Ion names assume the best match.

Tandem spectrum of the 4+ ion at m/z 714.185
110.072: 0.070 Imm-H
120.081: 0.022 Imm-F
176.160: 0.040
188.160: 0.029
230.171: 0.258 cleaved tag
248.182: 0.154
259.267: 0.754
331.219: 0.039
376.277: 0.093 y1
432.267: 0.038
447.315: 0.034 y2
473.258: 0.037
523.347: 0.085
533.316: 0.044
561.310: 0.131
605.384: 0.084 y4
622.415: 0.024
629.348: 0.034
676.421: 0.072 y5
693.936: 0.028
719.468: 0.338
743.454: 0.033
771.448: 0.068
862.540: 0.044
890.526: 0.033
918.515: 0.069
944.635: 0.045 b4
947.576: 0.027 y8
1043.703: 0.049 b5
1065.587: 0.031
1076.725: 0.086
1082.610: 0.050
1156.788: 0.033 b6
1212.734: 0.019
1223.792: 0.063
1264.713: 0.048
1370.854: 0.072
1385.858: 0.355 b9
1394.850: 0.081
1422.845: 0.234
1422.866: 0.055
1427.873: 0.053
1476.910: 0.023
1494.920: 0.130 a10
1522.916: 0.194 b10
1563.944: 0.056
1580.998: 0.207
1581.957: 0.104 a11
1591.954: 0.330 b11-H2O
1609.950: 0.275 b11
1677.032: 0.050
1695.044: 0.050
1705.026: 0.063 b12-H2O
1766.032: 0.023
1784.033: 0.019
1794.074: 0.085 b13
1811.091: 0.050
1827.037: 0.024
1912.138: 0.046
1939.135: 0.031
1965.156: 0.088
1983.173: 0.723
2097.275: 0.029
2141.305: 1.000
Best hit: (+229.16)-K(+229.16)FPLVLGGDHSIAIGTLAGTAK(+229.16), confident, 99%
Elemental formula: C123[13C]12H224N29[15N]3O34 | Theoretical neutral mass: 2852.7096 Da | Explained intensity: 31% | Bond coverage: 12 of 21 | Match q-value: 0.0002 | Protein match: Arginase (rocF, P39138) | Stretches of unproven order: K1-L4, G7-D9, I12-A13, G15-L17, G19-T20
Further peaks fit a co-eluting peptide: (+229.16)-TTEPLFFK(+229.16)PVFK(+229.16), 3+, precursor 714.44. Ions: b2 432.267, y2 523.347, b3 561.310, y3 622.415, y4 719.468, b5 771.448, b6 918.515, b7 1065.587, y5 1076.725, y6 1223.792, b8 1422.845, y9 1580.998, b11 1766.032, y11 1811.091

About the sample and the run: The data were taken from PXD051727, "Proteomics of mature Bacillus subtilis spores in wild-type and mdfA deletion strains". Organism: Bacillus subtilis PY79. Sample details: strain: PY79; material: mature spores; extract: high pH reversed-phase peptide fraction; fraction: 8. Protein cleavage by trypsin. Mass spectrometer: Orbitrap Fusion.